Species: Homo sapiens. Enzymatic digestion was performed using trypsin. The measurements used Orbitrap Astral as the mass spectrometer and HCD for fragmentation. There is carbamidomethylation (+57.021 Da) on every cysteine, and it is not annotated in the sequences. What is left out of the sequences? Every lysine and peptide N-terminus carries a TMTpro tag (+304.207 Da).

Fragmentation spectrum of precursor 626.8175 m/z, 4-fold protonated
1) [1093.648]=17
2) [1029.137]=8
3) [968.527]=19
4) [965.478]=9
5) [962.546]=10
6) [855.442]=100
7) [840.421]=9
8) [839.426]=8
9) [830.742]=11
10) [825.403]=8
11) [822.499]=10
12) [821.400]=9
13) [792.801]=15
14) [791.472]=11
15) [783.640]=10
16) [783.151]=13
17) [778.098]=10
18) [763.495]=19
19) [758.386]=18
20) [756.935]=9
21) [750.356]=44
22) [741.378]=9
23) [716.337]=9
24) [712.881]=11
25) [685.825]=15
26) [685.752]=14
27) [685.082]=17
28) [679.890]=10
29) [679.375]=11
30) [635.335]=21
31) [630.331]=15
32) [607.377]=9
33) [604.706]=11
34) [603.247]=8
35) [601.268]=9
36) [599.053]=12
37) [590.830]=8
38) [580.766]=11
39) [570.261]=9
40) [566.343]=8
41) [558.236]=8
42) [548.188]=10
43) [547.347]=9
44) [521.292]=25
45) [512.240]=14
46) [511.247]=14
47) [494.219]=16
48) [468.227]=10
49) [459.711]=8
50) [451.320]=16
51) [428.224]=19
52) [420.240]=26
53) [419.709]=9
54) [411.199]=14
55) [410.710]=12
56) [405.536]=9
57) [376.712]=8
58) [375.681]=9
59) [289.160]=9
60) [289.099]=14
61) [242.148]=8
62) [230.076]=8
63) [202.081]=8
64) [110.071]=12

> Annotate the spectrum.
| m/z | ion |
|---|---|
| 289.160 | y2 +NR |
| 630.331 | y5 +NQV |
| 758.386 | y6 +Q |
| 855.442 | y7 +P |
| 428.224 | y7²⁺ |
| 968.527 | y8 +I |
| 420.240 | b1 +N[+0.9840] |
| 521.292 | b2 +T |
| 635.335 | b3 +N |
| 750.356 | b4 +D |
| 821.400 | b5 +A |
| 419.709 | y7-NH3²⁺ |

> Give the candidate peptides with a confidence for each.
1. N[+0.9840]TNDANSCQIIIPQNQVNR: confident, 98%

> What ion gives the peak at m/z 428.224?
Peak at m/z 428.224, assigned y7²⁺: the last 7 residues (PQNQVNR), charge 2+.

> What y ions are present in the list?
y2, y5, y6, y7 and y8.

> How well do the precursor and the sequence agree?
0.0 ppm, based on a calculated m/z of 626.8175.